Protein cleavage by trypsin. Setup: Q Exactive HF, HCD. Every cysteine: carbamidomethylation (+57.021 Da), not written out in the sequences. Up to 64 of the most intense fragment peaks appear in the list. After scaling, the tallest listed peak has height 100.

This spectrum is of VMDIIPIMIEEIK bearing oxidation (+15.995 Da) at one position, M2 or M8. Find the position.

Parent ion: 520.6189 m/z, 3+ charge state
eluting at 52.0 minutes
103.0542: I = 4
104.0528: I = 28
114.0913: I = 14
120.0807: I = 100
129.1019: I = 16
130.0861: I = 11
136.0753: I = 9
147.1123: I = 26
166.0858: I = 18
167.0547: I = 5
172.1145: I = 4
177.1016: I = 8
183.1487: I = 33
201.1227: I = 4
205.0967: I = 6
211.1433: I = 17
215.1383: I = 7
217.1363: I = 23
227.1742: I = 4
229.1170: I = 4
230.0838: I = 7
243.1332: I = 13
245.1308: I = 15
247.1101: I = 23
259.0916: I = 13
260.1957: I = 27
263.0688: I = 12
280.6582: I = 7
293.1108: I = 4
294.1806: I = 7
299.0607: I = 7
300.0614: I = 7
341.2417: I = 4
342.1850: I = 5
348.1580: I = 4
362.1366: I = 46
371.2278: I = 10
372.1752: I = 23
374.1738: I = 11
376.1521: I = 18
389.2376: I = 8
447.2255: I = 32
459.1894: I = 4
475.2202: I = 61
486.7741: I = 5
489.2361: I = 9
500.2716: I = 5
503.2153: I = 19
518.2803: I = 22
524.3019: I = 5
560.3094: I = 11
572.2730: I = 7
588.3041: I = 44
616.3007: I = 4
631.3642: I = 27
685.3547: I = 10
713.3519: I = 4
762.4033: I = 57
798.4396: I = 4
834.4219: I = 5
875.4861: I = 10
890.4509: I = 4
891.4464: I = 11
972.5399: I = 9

M2 accounts for b3 at 362.1366, b4 at 475.2202 and y6 at 762.4033, which M8 cannot do. So it is M2: VM(ox)DIIPIMIEEIK.

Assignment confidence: 99%
Annotation:
| m/z | ion |
|---|---|
| 104.0528 | imm. M |
| 129.1019 | y1-H2O |
| 130.0861 | y1-NH3 |
| 147.1123 | y1 |
| 183.1487 | internal-IP-CO |
| 201.1227 | internal-DI-CO |
| 211.1433 | internal-IP |
| 215.1383 | internal-IE-CO |
| 217.1363 | internal-IM-CO |
| 227.1742 | internal-II |
| 229.1170 | internal-DI |
| 243.1332 | internal-IE |
| 245.1308 | internal-IM |
| 247.1101 | b2 |
| 259.0916 | internal-EE |
| 260.1957 | y2 |
| 263.0688 | internal-M(ox)D |
| 342.1850 | internal-PIM |
| 362.1366 | b3 |
| 371.2278 | y3-H2O |
| 372.1752 | internal-IEE |
| 374.1738 | internal-MIE |
| 376.1521 | internal-M(ox)DI |
| 389.2376 | y3 |
| 447.2255 | a4 |
| 475.2202 | b4 |
| 486.7741 | y8^2 |
| 489.2361 | internal-M(ox)DII |
| 500.2716 | y4-H2O |
| 503.2153 | internal-MIEE |
| 518.2803 | y4 |
| 524.3019 | b5-CH4SO |
| 560.3094 | a5 |
| 588.3041 | b5 |
| 631.3642 | y5 |
| 685.3547 | b6 |
| 713.3519 | internal-PIMIEE |
| 762.4033 | y6 |
| 798.4396 | b7 |
| 875.4861 | y7 |
| 972.5399 | y8 |